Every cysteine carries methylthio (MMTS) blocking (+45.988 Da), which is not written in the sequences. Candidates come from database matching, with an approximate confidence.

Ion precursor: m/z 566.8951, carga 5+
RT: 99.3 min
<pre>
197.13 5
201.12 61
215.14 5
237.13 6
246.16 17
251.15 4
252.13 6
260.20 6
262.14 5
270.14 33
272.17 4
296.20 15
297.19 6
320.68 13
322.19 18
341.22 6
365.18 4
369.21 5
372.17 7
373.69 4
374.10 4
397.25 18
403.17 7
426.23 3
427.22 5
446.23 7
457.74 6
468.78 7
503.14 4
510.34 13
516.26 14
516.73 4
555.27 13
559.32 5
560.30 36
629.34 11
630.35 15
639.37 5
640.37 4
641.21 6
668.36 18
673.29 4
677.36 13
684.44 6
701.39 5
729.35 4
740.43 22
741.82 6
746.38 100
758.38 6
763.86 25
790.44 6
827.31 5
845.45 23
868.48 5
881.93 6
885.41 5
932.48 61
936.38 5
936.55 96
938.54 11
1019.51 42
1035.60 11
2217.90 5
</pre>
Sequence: VTIPAKEEISSSDDDAHVPVTEIHLK
Posterior probability: 0.90
Mods: none
Molecular formula: C123H200N32O44
Calculated mass: 2829.4396 Da
Mass error: -0.2 ppm
Cleavages seen: 10 of 25
From protein: CTP-dependent diacylglycerol kinase 1 (DGK1, Q12382)
Protein positions: 35-60
Measured neutral mass: 2829.439 Da
Order not shown by the fragments: V1-T2, I3-E8, I9-S10, S11-H17, P19-V20, L25-K26
Labelled peaks:
<pre>
197.13 5 "?"
201.12 61 "b2"
215.14 5 "?"
237.13 6 "?"
246.16 17 "?"
251.15 4 "?"
252.13 6 "?"
260.20 6 "y2"
262.14 5 "?"
270.14 33 "?"
272.17 4 "?"
296.20 15 "b3-H2O"
297.19 6 "int. PAK"
320.68 13 "?"
322.19 18 "?"
341.22 6 "?"
365.18 4 "?"
369.21 5 "?"
372.17 7 "?"
373.69 4 "?"
374.10 4 "?"
397.25 18 "y3"
403.17 7 "?"
426.23 3 "b8-NH3²⁺"
427.22 5 "?"
446.23 7 "?"
457.74 6 "?"
468.78 7 "y8²⁺"
503.14 4 "?"
510.34 13 "y4"
516.26 14 "?"
516.73 4 "?"
555.27 13 "int. PAKEE"
559.32 5 "?"
560.30 36 "?"
629.34 11 "?"
630.35 15 "?"
639.37 5 "y5"
640.37 4 "?"
641.21 6 "?"
668.36 18 "int. PAKEEI"
673.29 4 "?"
677.36 13 "int. PVTEIH"
684.44 6 "?"
701.39 5 "?"
729.35 4 "?"
740.43 22 "y6"
741.82 6 "?"
746.38 100 "?"
758.38 6 "?"
763.86 25 "?"
790.44 6 "?"
827.31 5 "?"
845.45 23 "?"
868.48 5 "b8"
881.93 6 "y16²⁺"
885.41 5 "?"
932.48 61 "?"
936.38 5 "?"
936.55 96 "y8"
938.54 11 "?"
1019.51 42 "?"
1035.60 11 "y9"
2217.90 5 "?"
</pre>

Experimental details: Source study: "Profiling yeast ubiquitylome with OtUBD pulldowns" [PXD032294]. The analysed material came from Saccharomyces cerevisiae. Recorded for this sample: material: whole cell lysate, affinity pulldown eluate; medium: YPD; time: mid-exponential phase. Proteolysis was carried out with trypsin. The data come from Q Exactive.